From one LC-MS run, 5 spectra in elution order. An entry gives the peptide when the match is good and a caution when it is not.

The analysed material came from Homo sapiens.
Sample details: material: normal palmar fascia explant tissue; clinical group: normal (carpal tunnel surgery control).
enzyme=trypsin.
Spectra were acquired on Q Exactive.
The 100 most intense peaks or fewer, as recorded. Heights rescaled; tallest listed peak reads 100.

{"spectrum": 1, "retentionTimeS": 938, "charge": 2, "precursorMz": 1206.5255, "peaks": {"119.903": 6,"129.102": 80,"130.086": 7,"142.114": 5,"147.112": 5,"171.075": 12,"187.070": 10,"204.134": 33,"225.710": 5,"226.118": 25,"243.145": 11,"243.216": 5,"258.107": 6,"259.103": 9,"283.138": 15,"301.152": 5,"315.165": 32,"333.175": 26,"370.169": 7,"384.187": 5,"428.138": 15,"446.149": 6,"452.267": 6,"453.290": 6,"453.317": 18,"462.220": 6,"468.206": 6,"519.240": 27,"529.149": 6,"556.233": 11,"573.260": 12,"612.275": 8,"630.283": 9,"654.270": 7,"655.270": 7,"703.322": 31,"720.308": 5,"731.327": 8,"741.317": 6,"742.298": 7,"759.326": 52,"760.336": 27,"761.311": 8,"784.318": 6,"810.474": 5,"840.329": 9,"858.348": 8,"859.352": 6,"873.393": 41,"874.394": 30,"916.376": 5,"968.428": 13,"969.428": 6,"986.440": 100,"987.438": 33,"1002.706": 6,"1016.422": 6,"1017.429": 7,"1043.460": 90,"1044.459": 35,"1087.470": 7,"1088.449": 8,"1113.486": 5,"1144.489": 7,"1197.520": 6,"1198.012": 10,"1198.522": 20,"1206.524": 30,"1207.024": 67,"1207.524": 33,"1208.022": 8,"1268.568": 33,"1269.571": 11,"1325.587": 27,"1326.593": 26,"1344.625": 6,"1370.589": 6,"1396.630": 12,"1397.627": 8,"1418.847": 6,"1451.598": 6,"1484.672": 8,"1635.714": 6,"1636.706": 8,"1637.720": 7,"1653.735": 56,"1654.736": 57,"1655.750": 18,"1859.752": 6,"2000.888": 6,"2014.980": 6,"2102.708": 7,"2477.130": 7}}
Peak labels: 129.10 y1-H2O, 130.09 y1-NH3, 147.11 y1, 171.08 P[Oxidation]G internal, 187.07 b2, 204.13 y2, 226.12 PQ internal, 243.15 NK internal, 258.11 P[Oxidation]GS internal, 259.10 SGN internal, 283.14 GPQ internal, 315.17 y3-H2O, 333.18 y3, 428.14 b5-NH3, 462.22 y4, 468.21 P[Oxidation]P[Oxidation]GPS internal, 519.24 y5, 556.23 b6-NH3, 573.26 b6, 612.28 b7-H2O, 630.28 b7, 703.32 y7, 731.33 a8, 741.32 b8-H2O, 742.30 b8-NH3, 759.33 b8, 873.39 y9, 874.39 y9 iso1, 968.43 y10-H2O, 969.43 y10-H2O iso1, 986.44 y10, 987.44 y10 iso1, 1016.42 b11, 1017.43 b11 iso1, 1043.46 y11, 1044.46 y11 iso1, 1087.47 b12, 1113.49 y24++, 1144.49 b13, 1197.52 prec-H2O++, 1198.01 prec-NH3++, 1198.52 prec-NH3++ iso1, 1206.52 prec++, 1207.02 prec++ iso1, 1207.52 prec++ iso2, 1208.02 prec++ iso3, 1268.57 y13, 1269.57 y13 iso1, 1325.59 y14, 1326.59 y14 iso1, 1396.63 y15, 1397.63 y15 iso1, 1636.71 y18-NH3, 1637.72 y18-NH3 iso1, 1653.74 y18, 1654.74 y18 iso1, 1655.75 y18 iso2
Hits:
#1 GESGNKGEP[Oxidation]GSAGPQGP[Oxidation]P[Oxidation]GPSGEEGK (favoured)

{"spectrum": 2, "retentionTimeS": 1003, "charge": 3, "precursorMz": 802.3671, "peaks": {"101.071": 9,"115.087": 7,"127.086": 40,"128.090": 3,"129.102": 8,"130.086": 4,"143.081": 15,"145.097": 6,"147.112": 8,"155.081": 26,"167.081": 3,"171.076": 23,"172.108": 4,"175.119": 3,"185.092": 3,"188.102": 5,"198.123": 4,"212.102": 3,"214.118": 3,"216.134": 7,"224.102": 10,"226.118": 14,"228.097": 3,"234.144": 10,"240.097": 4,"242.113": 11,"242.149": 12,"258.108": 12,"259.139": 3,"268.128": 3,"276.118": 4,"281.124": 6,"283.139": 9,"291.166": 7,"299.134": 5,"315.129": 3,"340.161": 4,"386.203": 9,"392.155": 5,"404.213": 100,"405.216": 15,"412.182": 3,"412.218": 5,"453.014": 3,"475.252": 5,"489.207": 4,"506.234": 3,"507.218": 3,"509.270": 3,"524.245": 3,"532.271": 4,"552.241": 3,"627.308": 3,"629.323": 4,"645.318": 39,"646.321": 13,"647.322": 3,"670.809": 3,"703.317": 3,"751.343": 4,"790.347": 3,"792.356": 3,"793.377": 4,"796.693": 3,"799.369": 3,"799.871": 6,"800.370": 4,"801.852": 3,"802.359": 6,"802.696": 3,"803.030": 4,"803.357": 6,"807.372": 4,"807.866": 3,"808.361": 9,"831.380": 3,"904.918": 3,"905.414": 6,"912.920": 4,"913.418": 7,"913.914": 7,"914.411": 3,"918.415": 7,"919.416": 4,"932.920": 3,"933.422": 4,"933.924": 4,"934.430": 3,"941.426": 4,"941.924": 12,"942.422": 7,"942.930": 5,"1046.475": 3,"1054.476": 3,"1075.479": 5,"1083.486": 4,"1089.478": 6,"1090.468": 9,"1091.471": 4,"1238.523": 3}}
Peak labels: 101.07 imm(Q), 127.09 a2, 128.09 a2 iso1, 129.10 y1-H2O, 130.09 y1-NH3, 143.08 GP[Oxidation]-CO internal, 147.11 y1, 155.08 b2, 167.08 PS-H2O internal, 171.08 GP[Oxidation] internal, 185.09 PS internal, 198.12 PQ-CO internal, 212.10 GGP internal, 214.12 a3, 216.13 y2-H2O, 224.10 b3-H2O, 226.12 PQ internal, 228.10 GP[Oxidation]G internal, 234.14 y2, 240.10 P[Oxidation]GS-H2O internal, 242.11 b3, 242.15 P[Oxidation]K internal, 258.11 P[Oxidation]GS internal, 268.13 GPP[Oxidation] internal, 281.12 b4-H2O, 283.14 GPQ internal, 291.17 y3, 299.13 b4, 340.16 GPQG internal, 386.20 y4-H2O, 404.21 y4, 405.22 y4 iso1, 412.18 P[Oxidation]GAP[Oxidation]G internal, 412.22 P[Oxidation]GP[Oxidation]K internal, 475.25 y5, 506.23 b6-H2O, 507.22 b6-NH3, 509.27 PP[Oxidation]GP[Oxidation]K internal, 524.25 b6, 532.27 y6, 627.31 y7-H2O, 645.32 y7, 646.32 y7 iso1, 647.32 y7 iso2, 790.35 b10-H2O, 796.69 prec-NH3+++, 799.37 y17++, 807.37 b19-H2O++, 807.87 b19-H2O++ iso1, 808.36 b10, 831.38 y9, 905.41 b11, 912.92 y20++, 913.42 y20++ iso1, 913.91 y20++ iso2, 914.41 y20++ iso3, 918.42 y10, 919.42 y10 iso1, 932.92 y21-NH3++, 933.42 y21-NH3++ iso1, 933.92 y21-NH3++ iso2, 934.43 y21-NH3++ iso3, 941.43 y21++, 1075.48 b13, 1089.48 y12
Hits:
#1 GPSGPQGP[Oxidation]GGPP[Oxidation]GP[Oxidation]KGNSGEP[Oxidation]GAP[Oxidation]GSK (uncertain)
#2 GPSGPQGP[Oxidation]GGP[Oxidation]P[Oxidation]GPKGNSGEP[Oxidation]GAP[Oxidation]GSK (outside chance)
Positional isomers that this scan does not fully resolve.

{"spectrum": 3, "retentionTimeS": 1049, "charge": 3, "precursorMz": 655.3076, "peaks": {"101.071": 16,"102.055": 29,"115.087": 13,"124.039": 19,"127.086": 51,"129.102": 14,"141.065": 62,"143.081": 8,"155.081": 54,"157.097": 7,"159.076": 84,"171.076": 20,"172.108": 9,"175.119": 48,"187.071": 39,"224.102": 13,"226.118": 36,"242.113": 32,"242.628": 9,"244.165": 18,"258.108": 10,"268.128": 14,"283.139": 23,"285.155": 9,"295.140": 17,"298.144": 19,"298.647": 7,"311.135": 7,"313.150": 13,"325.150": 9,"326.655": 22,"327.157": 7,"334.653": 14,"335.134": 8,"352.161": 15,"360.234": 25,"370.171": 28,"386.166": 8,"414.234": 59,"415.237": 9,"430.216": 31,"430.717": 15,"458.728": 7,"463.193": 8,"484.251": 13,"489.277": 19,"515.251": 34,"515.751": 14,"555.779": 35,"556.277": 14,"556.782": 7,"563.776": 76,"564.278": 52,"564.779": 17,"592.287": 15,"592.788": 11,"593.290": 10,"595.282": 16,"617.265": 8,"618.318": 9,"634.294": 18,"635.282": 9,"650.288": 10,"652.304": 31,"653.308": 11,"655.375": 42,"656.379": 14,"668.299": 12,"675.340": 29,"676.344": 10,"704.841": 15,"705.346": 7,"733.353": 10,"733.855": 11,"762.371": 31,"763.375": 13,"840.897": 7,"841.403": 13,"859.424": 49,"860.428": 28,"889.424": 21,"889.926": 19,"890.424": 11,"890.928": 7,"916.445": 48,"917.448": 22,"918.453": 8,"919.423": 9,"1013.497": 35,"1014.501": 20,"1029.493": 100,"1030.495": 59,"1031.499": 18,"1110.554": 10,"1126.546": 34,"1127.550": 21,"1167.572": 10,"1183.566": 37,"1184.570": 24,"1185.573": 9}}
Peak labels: 101.07 imm(Q), 102.06 imm(E), 127.09 PG-CO internal, 143.08 P[Oxidation]G-CO internal, 155.08 PG internal, 159.08 a2, 171.08 P[Oxidation]G internal, 172.11 y3-NH3++, 175.12 y1, 187.07 b2, 224.10 PGS-H2O internal, 226.12 PQ internal, 242.11 PGS internal, 268.13 GPP[Oxidation] internal, 283.14 GPQ internal, 313.15 PGSA internal, 325.15 GPP[Oxidation]G internal, 360.23 y3, 370.17 PGSAG internal, 430.22 y8++, 430.72 y8++ iso1, 458.73 y9++, 489.28 y4, 515.25 y10++, 515.75 y10++ iso1, 563.78 y11++, 564.28 y11++ iso1, 564.78 y11++ iso2, 592.29 y12++, 592.79 y12++ iso1, 593.29 y12++ iso2, 618.32 y5, 635.28 b8-H2O, 675.34 y6, 676.34 y6 iso1, 704.84 y14++, 705.35 y14++ iso1, 733.35 y15++, 733.86 y15++ iso1, 762.37 y7, 763.38 y7 iso1, 840.90 y18++, 841.40 y18++ iso1, 859.42 y8, 860.43 y8 iso1, 889.42 y19++, 889.93 y19++ iso1, 890.42 y19++ iso2, 890.93 y19++ iso3, 916.45 y9, 917.45 y9 iso1, 918.45 y9 iso2, 1029.49 y10, 1030.50 y10 iso1, 1031.50 y10 iso2, 1126.55 y11, 1127.55 y11 iso1, 1183.57 y12, 1184.57 y12 iso1, 1185.57 y12 iso2
Hits:
#1 GEPGSAGPQGPP[Oxidation]GPSGEEGKR (favoured)

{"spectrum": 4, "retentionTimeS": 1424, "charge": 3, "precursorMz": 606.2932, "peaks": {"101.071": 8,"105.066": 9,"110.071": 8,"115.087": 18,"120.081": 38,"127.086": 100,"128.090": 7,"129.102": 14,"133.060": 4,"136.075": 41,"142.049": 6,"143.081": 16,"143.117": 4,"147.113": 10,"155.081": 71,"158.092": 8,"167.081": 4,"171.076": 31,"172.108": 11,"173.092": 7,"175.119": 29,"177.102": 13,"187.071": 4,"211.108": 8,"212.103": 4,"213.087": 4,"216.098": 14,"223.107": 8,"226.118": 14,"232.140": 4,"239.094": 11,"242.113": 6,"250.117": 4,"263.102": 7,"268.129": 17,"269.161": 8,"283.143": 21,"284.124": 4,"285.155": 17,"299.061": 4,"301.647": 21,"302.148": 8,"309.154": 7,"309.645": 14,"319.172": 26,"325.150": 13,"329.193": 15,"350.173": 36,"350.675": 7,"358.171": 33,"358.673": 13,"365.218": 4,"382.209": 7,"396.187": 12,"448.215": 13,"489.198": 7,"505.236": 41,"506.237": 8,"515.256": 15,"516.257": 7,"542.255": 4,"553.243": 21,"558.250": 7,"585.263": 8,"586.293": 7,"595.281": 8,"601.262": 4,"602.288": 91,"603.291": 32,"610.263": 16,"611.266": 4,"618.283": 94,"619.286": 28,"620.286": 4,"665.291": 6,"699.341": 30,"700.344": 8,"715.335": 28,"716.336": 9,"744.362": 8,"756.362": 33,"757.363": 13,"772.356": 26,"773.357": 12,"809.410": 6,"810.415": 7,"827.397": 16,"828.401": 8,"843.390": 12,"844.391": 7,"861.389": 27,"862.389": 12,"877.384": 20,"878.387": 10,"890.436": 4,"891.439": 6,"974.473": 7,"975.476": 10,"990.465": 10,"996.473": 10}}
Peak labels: 127.09 a2, 128.09 a2 iso1, 143.08 P[Oxidation]G-CO internal, 155.08 b2, 158.09 y1-NH3, 171.08 P[Oxidation]G internal, 175.12 y1, 187.07 GE internal, 211.11 PP[Oxidation] internal, 216.10 y4-NH3++, 226.12 AGP internal, 232.14 y2, 250.12 b3-H2O, 268.13 b3, 284.12 PGE internal, 301.65 y6++, 302.15 y6++ iso1, 309.15 GPPG internal, 319.17 y3, 325.15 b4, 350.17 y7++, 350.68 y7++ iso1, 448.22 y4, 505.24 y5, 506.24 y5 iso1, 553.24 b6, 585.26 y6-NH3, 602.29 y6, 603.29 y6 iso1, 610.26 b7, 611.27 b7 iso1, 699.34 y7, 700.34 y7 iso1, 756.36 y8, 757.36 y8 iso1, 827.40 y9, 828.40 y9 iso1, 877.38 b10, 878.39 b10 iso1, 990.47 b11
Hits:
#1 GPP[Oxidation]GPMGPP[Oxidation]GLAGPPGESGR (uncertain)
#2 GPP[Oxidation]GPMGPPGLAGPP[Oxidation]GESGR (outside chance)
Positional isomers that this scan does not fully resolve.

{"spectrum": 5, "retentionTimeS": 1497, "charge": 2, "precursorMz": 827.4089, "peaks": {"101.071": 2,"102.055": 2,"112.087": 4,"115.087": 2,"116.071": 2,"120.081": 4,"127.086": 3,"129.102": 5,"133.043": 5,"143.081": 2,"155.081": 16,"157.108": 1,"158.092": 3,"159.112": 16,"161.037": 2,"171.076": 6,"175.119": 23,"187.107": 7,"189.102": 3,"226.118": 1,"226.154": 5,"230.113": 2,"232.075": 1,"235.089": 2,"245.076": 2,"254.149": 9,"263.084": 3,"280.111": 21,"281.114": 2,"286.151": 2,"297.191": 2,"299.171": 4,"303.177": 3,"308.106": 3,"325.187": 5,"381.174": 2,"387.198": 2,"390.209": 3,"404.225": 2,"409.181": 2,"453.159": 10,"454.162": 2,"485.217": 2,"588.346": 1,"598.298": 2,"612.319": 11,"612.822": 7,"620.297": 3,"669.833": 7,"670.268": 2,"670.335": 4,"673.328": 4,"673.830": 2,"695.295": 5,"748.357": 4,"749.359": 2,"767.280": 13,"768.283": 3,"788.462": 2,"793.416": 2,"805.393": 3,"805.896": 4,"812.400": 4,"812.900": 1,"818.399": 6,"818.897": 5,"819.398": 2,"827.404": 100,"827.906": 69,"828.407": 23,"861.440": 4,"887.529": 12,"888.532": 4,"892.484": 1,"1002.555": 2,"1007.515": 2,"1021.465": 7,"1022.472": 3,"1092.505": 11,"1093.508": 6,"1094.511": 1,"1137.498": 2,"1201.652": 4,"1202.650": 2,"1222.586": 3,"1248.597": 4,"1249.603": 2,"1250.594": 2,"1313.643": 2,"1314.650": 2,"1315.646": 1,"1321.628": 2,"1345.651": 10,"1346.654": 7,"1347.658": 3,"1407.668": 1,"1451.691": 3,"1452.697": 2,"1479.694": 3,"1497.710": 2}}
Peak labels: 101.07 imm(Q), 112.09 imm(R-NH3), 157.11 y1-H2O, 158.09 y1-NH3, 159.11 a2, 175.12 y1, 187.11 b2, 286.15 y2-NH3, 303.18 y2, 387.20 y3-NH3, 404.23 y3, 453.16 b4, 454.16 b4 iso1, 588.35 y5, 767.28 b7, 768.28 b7 iso1, 788.46 y7, 818.40 prec-H2O++, 818.90 prec-H2O++ iso1, 819.40 prec-H2O++ iso2, 827.40 prec++, 827.91 prec++ iso1, 828.41 prec++ iso2, 887.53 y8, 888.53 y8 iso1, 1002.56 y9, 1137.50 b11, 1201.65 y11, 1202.65 y11 iso1, 1222.59 a12, 1250.59 b12, 1451.69 a14, 1452.70 a14 iso1, 1479.69 b14
Hits:
#1 SVEDAQDVSLALTQR, carrying a sodium ion in place of a proton (+21.982 Da) at an undetermined site (probable)
From protein: Collagen alpha-3(VI) chain (COL6A3, P12111)
Taxon: Homo sapiens